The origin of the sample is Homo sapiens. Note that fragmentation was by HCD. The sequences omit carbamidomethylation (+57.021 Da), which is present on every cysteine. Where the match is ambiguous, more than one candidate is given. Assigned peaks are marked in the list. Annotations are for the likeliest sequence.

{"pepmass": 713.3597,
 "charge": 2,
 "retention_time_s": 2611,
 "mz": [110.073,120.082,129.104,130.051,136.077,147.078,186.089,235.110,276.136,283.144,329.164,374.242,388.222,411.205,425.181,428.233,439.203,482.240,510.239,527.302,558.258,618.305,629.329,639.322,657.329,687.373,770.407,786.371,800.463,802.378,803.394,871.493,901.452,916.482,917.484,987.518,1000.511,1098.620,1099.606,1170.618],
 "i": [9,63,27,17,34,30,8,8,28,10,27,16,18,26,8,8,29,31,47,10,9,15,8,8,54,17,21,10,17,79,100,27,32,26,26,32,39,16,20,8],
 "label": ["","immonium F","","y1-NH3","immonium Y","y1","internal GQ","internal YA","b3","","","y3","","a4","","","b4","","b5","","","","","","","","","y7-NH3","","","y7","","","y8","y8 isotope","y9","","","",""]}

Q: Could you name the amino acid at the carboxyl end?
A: Glutamine [Q].

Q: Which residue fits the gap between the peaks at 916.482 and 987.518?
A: The step is 71.036; alanine (A) has residue mass 71.037 and matches it.

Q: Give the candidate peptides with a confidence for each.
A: AGFYAIGQEDKVQ
Estimated probability: 99%

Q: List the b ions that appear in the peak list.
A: b3, b4 and b5.

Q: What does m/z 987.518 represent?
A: The peak at m/z 987.518 is the ion y9, which here means the last 9 residues (AIGQEDKVQ), charge 1+.